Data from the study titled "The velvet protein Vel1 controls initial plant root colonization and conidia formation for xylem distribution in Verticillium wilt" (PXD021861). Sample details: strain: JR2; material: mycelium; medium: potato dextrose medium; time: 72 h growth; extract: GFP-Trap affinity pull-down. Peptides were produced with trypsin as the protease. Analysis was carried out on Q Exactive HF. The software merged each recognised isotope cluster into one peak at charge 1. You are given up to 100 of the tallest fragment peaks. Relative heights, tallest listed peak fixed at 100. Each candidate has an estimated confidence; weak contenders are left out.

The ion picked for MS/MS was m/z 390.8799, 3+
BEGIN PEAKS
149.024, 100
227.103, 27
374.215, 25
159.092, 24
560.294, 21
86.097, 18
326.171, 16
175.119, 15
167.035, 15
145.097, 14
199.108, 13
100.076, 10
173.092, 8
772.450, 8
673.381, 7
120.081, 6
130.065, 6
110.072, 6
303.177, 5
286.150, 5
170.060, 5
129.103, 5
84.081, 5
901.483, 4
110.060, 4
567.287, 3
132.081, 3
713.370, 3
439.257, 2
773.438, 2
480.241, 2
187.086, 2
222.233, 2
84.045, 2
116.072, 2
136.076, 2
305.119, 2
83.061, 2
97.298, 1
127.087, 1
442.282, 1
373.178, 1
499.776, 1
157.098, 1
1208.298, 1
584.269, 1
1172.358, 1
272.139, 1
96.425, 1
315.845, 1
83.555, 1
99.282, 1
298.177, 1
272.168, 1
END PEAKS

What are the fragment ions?
175.119 = y1, 303.177 = y2, 374.215 = y3, 560.294 = y4, 673.381 = y5, 772.450 = y6, 901.483 = y7, 499.776 = y8^2, 173.092 = b2, 286.150 = y2-NH3, 272.139 = y4-NH3^2, 480.241 = b5-H2O, 145.097 = a2, 326.171 = internal PEV, 439.257 = internal PEVL, 84.045 = immonium E-H2O, 86.097 = immonium L/I, 159.092 = immonium W

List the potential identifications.
ATPEVLWAQR
Probability: 99%

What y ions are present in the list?
y1, y2, y3, y4, y5, y6, y7 and y8.